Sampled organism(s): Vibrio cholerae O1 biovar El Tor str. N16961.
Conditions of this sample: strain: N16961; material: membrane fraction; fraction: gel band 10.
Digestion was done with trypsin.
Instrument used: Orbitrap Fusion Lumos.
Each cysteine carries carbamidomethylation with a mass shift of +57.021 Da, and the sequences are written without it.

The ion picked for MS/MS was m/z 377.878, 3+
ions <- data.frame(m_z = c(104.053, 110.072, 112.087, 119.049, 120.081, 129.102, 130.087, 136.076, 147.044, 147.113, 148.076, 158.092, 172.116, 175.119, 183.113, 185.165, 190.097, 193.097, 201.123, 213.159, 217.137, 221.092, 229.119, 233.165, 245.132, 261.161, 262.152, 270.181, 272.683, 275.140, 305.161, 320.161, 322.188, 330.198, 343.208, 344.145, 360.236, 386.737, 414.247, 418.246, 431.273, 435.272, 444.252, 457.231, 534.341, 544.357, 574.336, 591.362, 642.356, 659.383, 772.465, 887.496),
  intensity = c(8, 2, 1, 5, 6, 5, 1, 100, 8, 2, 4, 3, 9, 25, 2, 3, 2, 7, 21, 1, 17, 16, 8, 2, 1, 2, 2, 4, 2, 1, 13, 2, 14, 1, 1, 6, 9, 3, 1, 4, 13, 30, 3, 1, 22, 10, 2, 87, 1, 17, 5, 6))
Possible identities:
#1 MIDLDLAGKR - 0.99
Modifications: none
Molecular formula: C48H86N14O15S
Bonds covered: 7 of 9
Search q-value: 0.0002
Protein match: Phosphoglycerate kinase (pgk, P0C6Q3)
Position in protein: 6-15
Taxon: Vibrio cholerae
Precursor neutral mass: 1130.612 Da
Residues the ladder does not order: M1-I2, G8-K9
Peak labels:
y1 +R: 175.119
y3 +GK: 360.236
y4 +A: 431.273
y5 +L: 544.357
y5^2: 272.683
y6 +D: 659.383
y6^2: 330.198
y7 +L: 772.465
y7^2: 386.737
y8 +D: 887.496
y8^2: 444.252
b2 +MI: 245.132
y1-17: 158.092
y3-17: 343.208
y4-17: 414.247
y6-17: 642.356
a2: 217.137
int DLD: 344.145
int IDLD: 457.231
immonium M: 104.053
immonium R-17: 112.087